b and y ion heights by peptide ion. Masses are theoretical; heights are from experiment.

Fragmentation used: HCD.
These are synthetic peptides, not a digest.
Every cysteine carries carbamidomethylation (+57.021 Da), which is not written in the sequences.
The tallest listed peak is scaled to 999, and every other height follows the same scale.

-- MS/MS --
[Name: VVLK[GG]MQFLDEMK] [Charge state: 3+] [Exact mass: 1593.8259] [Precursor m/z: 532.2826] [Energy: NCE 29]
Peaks
mz=147.1128 int=180 annotation=y1
mz=199.1441 int=679 annotation=b2
mz=277.6867 int=30 annotation=b4(2+)
mz=278.1533 int=260 annotation=y2
mz=312.2282 int=40 annotation=b3
mz=391.6913 int=30 annotation=y6(2+)
mz=407.1959 int=130 annotation=y3
mz=522.2228 int=420 annotation=y4
mz=554.3660 int=60 annotation=b4
mz=635.3069 int=490 annotation=y5
mz=642.3098 int=480 annotation=y9(2+)
mz=685.4066 int=50 annotation=b5
mz=698.8518 int=999 annotation=y10(2+)
mz=748.3860 int=130 annotation=y11(2+)
mz=782.3753 int=589 annotation=y6
mz=813.4651 int=80 annotation=b6
mz=910.4339 int=260 annotation=y7
mz=960.5335 int=20 annotation=b7
mz=1041.4744 int=719 annotation=y8
mz=1283.6123 int=60 annotation=y9

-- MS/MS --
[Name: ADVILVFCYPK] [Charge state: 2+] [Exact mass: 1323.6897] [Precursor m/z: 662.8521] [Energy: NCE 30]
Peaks
mz=147.1128 int=50 annotation=y1
mz=187.0713 int=110 annotation=b2
mz=244.1656 int=390 annotation=y2
mz=286.1397 int=989 annotation=b3
mz=399.2238 int=410 annotation=b4
mz=407.2289 int=220 annotation=y3
mz=512.3079 int=150 annotation=b5
mz=567.2595 int=190 annotation=y4
mz=611.3763 int=30 annotation=b6
mz=714.3279 int=649 annotation=y5
mz=813.3964 int=849 annotation=y6
mz=926.4804 int=999 annotation=y7
mz=1039.5645 int=340 annotation=y8
mz=1138.6329 int=30 annotation=y9

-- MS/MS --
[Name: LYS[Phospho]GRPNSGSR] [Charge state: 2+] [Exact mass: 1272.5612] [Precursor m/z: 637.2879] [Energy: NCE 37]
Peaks
mz=175.1190 int=290 annotation=y1
mz=277.1547 int=50 annotation=b2
mz=309.1537 int=70 annotation=y6(2+)
mz=319.1725 int=50 annotation=y3
mz=387.2043 int=40 annotation=y7(2+)
mz=406.2045 int=60 annotation=y4
mz=415.7150 int=400 annotation=y8(2+)
mz=617.3002 int=999 annotation=y6